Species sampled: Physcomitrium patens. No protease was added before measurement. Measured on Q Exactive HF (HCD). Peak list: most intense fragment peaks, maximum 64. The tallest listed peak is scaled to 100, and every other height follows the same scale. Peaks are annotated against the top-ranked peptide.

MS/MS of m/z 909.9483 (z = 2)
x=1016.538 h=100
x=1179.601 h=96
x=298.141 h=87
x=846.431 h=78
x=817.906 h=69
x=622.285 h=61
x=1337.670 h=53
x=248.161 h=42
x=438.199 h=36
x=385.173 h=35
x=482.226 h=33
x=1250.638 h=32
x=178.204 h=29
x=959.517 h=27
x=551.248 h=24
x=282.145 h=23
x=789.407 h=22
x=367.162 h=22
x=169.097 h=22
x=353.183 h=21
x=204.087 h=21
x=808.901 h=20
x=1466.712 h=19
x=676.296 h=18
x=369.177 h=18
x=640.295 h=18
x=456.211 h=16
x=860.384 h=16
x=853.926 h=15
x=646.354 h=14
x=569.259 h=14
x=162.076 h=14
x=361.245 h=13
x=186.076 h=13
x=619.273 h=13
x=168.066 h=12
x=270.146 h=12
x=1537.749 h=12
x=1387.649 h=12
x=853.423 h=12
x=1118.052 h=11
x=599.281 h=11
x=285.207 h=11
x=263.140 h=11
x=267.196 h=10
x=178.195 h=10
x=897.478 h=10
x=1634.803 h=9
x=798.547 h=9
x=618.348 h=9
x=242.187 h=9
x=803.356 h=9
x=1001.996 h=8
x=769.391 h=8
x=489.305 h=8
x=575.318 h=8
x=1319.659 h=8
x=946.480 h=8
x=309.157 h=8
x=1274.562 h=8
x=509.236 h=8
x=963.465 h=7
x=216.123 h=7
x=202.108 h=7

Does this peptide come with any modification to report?
Yes, the peptide carries acetylation on the N-terminus.

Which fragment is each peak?
169.097,int(AP)
242.187,int(LK)
248.161,y2
282.145,b3
298.141,int(PAE)
353.183,b4
361.245,y3
369.177,int(APAE)
385.173,int(PAES)
456.211,int(PAESA)
482.226,b5
489.305,y4
551.248,b6-H2O
569.259,b6
618.348,y5
619.273,int(PAESAY)
622.285,b7-H2O
640.295,b7
789.407,y7
803.356,b8
808.901,y16-H2O²⁺
817.906,y16²⁺
846.431,y8
853.423,y17²⁺
853.926,y17²⁺ isotope
860.384,b9
959.517,y9
1016.538,y10
1179.601,y11
1250.638,y12
1319.659,y13-H2O
1337.670,y13
1466.712,y14
1537.749,y15
1634.803,y16

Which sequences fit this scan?
  [+42.0106]-AAPAESAYGLGGNEQLKT: 0.99

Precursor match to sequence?
The computed m/z is 909.9471; the error is therefore +1.4 ppm.

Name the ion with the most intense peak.
The peak at m/z 1016.538 is the ion y10, which here means the last 10 residues (GLGGNEQLKT), charge 1+.